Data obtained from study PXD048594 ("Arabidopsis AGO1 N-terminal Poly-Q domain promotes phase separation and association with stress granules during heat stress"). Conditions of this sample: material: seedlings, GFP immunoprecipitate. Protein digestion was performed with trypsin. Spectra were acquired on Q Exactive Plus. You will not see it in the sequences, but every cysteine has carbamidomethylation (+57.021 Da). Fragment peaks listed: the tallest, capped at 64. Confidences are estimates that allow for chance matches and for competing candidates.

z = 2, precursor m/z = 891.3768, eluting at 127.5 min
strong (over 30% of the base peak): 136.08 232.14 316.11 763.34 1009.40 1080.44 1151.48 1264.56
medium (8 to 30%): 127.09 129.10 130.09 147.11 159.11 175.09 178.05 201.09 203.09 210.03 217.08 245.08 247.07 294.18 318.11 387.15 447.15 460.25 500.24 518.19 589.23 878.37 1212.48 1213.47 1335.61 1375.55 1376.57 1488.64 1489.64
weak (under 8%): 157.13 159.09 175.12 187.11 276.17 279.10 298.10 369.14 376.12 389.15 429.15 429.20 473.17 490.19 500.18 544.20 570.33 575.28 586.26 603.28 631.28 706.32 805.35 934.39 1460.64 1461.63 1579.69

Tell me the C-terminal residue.
R (arginine).

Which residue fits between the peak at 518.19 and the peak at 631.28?
A residue mass of 113.08, that of leucine or isoleucine (L/I), matches the observed gap of 113.09.

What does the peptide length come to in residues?
17 residues long.

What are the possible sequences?
AMDEAIAAMN[+0.9840]GMDLDGR
Confidence: 99%

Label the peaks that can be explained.
a2: 175.09
y1: 175.12
int(EA): 201.09
b2: 203.09
int(DE-CO): 217.08
y2: 232.14
int(DE): 245.08
int(MD): 247.07
int(DEA-H2O): 298.10
int(DEA): 316.11
b3: 318.11
int(MDE): 376.12
int(AAMN[+0.9840]): 389.15
b4-H2O: 429.15
int(DEAI): 429.20
b4: 447.15
y4: 460.25
a5: 490.19
b5-H2O: 500.18
b5: 518.19
y5: 575.28
a6: 603.28
b6: 631.28
y6: 706.32
y7: 763.34
y8: 878.37
y9: 1009.40
y10: 1080.44
y11: 1151.48
y12: 1264.56
y13: 1335.61
y15: 1579.69

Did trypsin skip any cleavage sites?
Zero.

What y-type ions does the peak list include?
y1, y2, y4, y5, y6, y7, y8, y9, y10, y11, y12, y13 and y15.

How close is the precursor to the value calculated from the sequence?
The calculated m/z equals 891.3788; accordingly, the error equals -2.2 ppm.